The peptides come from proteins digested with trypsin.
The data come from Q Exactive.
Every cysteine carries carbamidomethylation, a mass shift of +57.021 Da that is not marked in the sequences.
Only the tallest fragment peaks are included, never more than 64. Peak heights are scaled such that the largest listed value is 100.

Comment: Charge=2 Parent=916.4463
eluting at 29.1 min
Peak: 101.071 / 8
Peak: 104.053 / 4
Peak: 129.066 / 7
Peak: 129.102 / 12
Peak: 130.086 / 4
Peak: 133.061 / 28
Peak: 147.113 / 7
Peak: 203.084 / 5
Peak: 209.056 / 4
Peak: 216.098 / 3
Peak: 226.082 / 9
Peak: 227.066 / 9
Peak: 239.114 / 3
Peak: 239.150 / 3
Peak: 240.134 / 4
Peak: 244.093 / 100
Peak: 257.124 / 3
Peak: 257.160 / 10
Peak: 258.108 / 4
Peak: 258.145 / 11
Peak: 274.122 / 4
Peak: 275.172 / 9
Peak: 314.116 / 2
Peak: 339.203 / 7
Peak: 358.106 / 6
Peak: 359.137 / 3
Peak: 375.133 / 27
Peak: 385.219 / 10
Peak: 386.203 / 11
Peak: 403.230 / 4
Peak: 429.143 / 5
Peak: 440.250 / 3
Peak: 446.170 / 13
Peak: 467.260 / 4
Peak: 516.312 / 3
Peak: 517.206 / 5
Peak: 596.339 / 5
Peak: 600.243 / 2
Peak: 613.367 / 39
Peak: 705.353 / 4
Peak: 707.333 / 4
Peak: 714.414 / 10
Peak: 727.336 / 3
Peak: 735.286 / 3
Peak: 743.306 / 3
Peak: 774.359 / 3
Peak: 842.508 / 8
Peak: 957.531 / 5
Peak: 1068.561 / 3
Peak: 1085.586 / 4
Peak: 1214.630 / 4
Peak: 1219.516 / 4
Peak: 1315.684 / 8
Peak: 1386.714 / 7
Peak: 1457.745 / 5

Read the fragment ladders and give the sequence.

Precursor m/z = 916.4463, charge = 2+, neutral mass = 1830.878 Da.

The y series goes from the C-terminus, and its starting value is water plus a proton (19.018):
y1 147.113: +128.095 = K
y2 275.172: +128.059 = Q
y3 403.230: +128.058 = Q
y4 516.312: +113.082 = L/I
y5 613.367: +97.055 = P
y6 714.414: +101.047 = T
y7 842.508: +128.094 = K
y8 957.531: +115.023 = D
y9 1085.586: +128.055 = Q
y10 1214.630: +129.044 = E
y11 1315.684: +101.054 = T
y12 1386.714: +71.030 = A
y13 1457.745: +71.031 = A
Step from the last y ion to MH+: 374.14 = a gap that this step does not resolve

The b-ion series, read from the N-terminus, with a start of 1.007 (one proton):
b2 244.093: +243.086 = tentatively D + Q, or E + N, or G + W, order unknown
b3 375.133: +131.040 = M
b4 446.170: +71.037 = A
b5 517.206: +71.036 = A
b? 1219.516: +702.310 = a gap that this step does not resolve

These singly charged ions give only part of the sequence: {243.086}MAATEQDKTPLQQK. Each L may be isoleucine.

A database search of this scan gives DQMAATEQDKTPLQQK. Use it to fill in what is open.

- DQ: calculated 243.086, observed 243.086
The peptide's calculated mass is 1830.878 Da.

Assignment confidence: very strong
Peaks accounted for:
mz,ion
101.071,Q immonium
104.053,M immonium
129.102,y1-H2O
130.086,y1-NH3
147.113,y1
203.084,int(MA)
216.098,a2
226.082,b2-H2O
227.066,b2-NH3
244.093,b2
257.124,int(QQ)
257.160,y2-H2O
258.108,int(EQ)
258.145,y2-NH3
274.122,int(MAA)
275.172,y2
339.203,int(PLQ)
358.106,b3-NH3
375.133,b3
385.219,y3-H2O
386.203,y3-NH3
403.230,y3
429.143,b4-NH3
440.250,int(TPLQ)
446.170,b4
467.260,int(PLQQ)
516.312,y4
517.206,b5
596.339,y5-NH3
600.243,b6-H2O
613.367,y5
714.414,y6
842.508,y7
957.531,y8
1068.561,y9-NH3
1085.586,y9
1214.630,y10
1219.516,b11
1315.684,y11
1386.714,y12
1457.745,y13